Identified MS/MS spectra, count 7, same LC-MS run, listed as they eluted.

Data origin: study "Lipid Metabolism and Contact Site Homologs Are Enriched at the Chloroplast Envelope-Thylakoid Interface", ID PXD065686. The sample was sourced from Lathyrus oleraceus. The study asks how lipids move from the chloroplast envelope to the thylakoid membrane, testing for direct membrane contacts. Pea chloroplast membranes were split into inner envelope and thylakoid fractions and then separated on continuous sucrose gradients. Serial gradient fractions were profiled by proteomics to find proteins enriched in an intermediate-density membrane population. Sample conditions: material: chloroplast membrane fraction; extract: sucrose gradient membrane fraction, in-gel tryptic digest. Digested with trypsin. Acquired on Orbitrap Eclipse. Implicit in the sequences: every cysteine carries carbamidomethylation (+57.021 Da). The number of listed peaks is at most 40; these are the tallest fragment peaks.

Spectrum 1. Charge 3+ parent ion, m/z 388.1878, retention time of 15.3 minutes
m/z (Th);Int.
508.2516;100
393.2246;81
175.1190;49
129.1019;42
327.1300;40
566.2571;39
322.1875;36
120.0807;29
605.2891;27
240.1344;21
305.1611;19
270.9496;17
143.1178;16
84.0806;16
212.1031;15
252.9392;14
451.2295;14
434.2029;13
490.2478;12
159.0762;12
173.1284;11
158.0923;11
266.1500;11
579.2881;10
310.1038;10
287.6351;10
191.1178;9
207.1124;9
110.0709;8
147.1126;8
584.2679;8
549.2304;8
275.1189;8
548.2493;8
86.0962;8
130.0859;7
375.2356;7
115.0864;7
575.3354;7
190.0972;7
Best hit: EKPNDADAFR 99%
Chemical formula: C49H75N15O18
Calculated monoisotopic mass: 1161.5415 Da
Matched intensity: 62%
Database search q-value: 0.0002
Fragment assignments: imm. K-NH3 (84.0806) | imm. F (120.0807) | y1-NH3 (158.0923) | y1 (175.1190) | int PN (212.1031) | b2-H2O (240.1344) | y2-NH3 (305.1611) | y2 (322.1875) | int PND (327.1300) | y3 (393.2246) | b4-H2O (451.2295) | y4 (508.2516) | b5-H2O (566.2571) | y5 (579.2881) | b5 (584.2679)

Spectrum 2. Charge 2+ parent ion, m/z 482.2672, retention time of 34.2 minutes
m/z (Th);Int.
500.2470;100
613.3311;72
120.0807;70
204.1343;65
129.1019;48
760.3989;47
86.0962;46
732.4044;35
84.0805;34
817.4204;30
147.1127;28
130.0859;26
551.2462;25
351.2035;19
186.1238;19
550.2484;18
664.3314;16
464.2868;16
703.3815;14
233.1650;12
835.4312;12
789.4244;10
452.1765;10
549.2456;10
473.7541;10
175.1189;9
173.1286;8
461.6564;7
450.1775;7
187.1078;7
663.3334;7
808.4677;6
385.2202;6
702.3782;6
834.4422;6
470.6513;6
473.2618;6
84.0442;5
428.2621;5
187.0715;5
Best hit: RVEDLFGK 99%
Chemical formula: C43H70N12O13
Calculated monoisotopic mass: 962.5185 Da
Matched intensity: 79%
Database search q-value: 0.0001
Fragment assignments: imm. E-H2O (84.0442) | imm. K-NH3 (84.0805) | imm. L/I (86.0962) | imm. F (120.0807) | y1-H2O (129.1019) | y1-NH3 (130.0859) | y1 (147.1127) | y2-H2O (186.1238) | y2-NH3 (187.1078) | y2 (204.1343) | y3 (351.2035) | b3 (385.2202) | y4 (464.2868) | precursor-H2O++ (473.2618) | precursor-NH3++ (473.7541) | b4 (500.2470) | b5 (613.3311) | a6 (732.4044) | b6 (760.3989) | a7 (789.4244) | b7 (817.4204)

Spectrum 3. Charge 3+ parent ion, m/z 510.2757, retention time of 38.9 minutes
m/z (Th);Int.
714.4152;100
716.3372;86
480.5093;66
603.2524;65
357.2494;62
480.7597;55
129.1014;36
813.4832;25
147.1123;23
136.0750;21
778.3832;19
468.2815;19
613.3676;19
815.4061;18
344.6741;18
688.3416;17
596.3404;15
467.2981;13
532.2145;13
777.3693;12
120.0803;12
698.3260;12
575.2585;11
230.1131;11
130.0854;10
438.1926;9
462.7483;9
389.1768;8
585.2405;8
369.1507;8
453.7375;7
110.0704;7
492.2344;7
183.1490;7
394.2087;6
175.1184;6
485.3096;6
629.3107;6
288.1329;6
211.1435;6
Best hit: SSGHYALVTQQPLK 99%
Chemical formula: C68H109N19O21
Calculated monoisotopic mass: 1527.8045 Da
Matched intensity: 72%
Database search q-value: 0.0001
Fragment assignments: imm. H (110.0704) | y1-H2O (129.1014) | y1-NH3 (130.0854) | imm. Y (136.0750) | y1 (147.1123) | int PL-CO (183.1490) | int PL (211.1435) | int TQ (230.1131) | y3 (357.2494) | b4 (369.1507) | y4-H2O (467.2981) | y4-NH3 (468.2815) | y4 (485.3096) | b5 (532.2145) | a6 (575.2585) | b6-H2O (585.2405) | y5-NH3 (596.3404) | b6 (603.2524) | y5 (613.3676) | a7 (688.3416) | b7-H2O (698.3260) | y6 (714.4152) | b7 (716.3372) | y7 (813.4832) | b8 (815.4061)

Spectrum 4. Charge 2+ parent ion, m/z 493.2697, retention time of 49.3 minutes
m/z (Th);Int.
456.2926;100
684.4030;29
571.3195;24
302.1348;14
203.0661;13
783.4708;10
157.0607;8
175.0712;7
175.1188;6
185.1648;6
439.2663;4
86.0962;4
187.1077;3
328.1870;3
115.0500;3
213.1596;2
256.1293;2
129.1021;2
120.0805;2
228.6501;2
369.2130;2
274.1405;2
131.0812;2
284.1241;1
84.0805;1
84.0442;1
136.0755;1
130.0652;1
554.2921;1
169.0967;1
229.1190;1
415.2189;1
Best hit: SDVLDPALR 99%
Chemical formula: C42H72N12O15
Calculated monoisotopic mass: 984.5240 Da
Matched intensity: 89%
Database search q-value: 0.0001
Fragment assignments: imm. L/I (86.0962) | int PA (169.0967) | a2 (175.0712) | y1 (175.1188) | int VL-CO (185.1648) | b2 (203.0661) | int VL (213.1596) | y4++ (228.6501) | int LD (229.1190) | a3 (274.1405) | b3-H2O (284.1241) | b3 (302.1348) | int DVL (328.1870) | b4 (415.2189) | y4-NH3 (439.2663) | y4 (456.2926) | y5-NH3 (554.2921) | y5 (571.3195) | y6 (684.4030) | y7 (783.4708)

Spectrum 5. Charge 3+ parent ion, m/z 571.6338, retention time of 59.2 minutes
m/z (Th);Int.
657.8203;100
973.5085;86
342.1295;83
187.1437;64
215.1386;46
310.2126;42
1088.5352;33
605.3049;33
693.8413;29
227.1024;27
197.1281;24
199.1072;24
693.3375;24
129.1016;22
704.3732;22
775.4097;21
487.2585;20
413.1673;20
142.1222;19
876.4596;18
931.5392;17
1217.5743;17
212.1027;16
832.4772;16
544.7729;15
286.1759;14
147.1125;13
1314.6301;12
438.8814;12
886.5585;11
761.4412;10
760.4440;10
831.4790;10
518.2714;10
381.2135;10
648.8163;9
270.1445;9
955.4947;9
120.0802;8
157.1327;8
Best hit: ITLAPEDPTAVSHYAK 99%
Chemical formula: C77H121N19O25
Calculated monoisotopic mass: 1711.8781 Da
Matched intensity: 86%
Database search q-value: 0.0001
Fragment assignments: y1-H2O (129.1016) | y1 (147.1125) | a2 (187.1437) | b2-H2O (197.1281) | int PT (199.1072) | b2 (215.1386) | int PE (227.1024) | int PTA (270.1445) | int TLA (286.1759) | b3-H2O (310.2126) | int PED (342.1295) | y3 (381.2135) | int APED (413.1673) | y9++ (487.2585) | y4 (518.2714) | y10++ (544.7729) | y5 (605.3049) | y12-H2O++ (648.8163) | y12++ (657.8203) | y13++ (693.3375) | y13++ isotope (693.8413) | y6 (704.3732) | y7 (775.4097) | y8 (876.4596) | y9-H2O (955.4947) | y9 (973.5085) | y10 (1088.5352) | y11 (1217.5743) | y12 (1314.6301)

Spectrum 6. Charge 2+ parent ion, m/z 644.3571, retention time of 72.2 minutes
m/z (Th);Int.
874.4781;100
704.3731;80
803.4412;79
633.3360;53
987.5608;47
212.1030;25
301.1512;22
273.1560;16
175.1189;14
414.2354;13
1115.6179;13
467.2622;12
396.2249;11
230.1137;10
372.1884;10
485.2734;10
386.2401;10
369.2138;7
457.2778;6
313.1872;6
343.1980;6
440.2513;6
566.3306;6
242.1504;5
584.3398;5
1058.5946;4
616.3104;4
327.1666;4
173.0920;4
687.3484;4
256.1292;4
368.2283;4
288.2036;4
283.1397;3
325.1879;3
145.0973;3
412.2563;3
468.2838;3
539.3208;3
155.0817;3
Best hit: ATGALAVAPFVDR 99%
Chemical formula: C58H94N16O17
Calculated monoisotopic mass: 1286.6983 Da
Matched intensity: 94%
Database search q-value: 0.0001
Fragment assignments: a2 (145.0973) | b2-H2O (155.0817) | b2 (173.0920) | y1 (175.1189) | b3-H2O (212.1030) | b3 (230.1137) | int GAL (242.1504) | a4 (273.1560) | b4-H2O (283.1397) | b4 (301.1512) | int GALA (313.1872) | int TGAL (343.1980) | y3-NH3 (372.1884) | a5 (386.2401) | b5-H2O (396.2249) | b5 (414.2354) | a6 (457.2778) | b6-H2O (467.2622) | b6 (485.2734) | b7-H2O (566.3306) | b7 (584.3398) | y5-NH3 (616.3104) | y5 (633.3360) | y6-NH3 (687.3484) | y6 (704.3731) | y7 (803.4412) | y8 (874.4781) | y9 (987.5608) | y10 (1058.5946) | y11 (1115.6179)

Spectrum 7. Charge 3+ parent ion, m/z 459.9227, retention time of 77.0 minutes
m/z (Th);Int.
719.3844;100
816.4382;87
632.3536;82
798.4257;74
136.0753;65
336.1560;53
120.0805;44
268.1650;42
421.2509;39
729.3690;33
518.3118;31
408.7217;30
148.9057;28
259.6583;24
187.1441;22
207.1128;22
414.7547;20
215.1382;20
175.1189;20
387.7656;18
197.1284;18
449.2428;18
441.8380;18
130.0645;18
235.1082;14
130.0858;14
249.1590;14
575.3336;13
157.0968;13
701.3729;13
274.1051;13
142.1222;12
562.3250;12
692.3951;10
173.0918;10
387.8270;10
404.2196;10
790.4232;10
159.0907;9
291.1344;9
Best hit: ITAYLPSGGPFVR 99%
Chemical formula: C65H100N16O17
Calculated monoisotopic mass: 1376.7452 Da
Matched intensity: 77%
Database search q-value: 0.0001
Fragment assignments: imm. F (120.0805) | imm. Y (136.0753) | int TA (173.0918) | y1 (175.1189) | a2 (187.1441) | b2-H2O (197.1284) | int AY-CO (207.1128) | b2 (215.1382) | int AY (235.1082) | y4++ (259.6583) | b3-H2O (268.1650) | int TAY (336.1560) | y8++ (408.7217) | y3 (421.2509) | b4 (449.2428) | y4 (518.3118) | b5 (562.3250) | y5 (575.3336) | y6 (632.3536) | y7-H2O (701.3729) | y7 (719.3844) | y8-H2O (798.4257) | y8 (816.4382)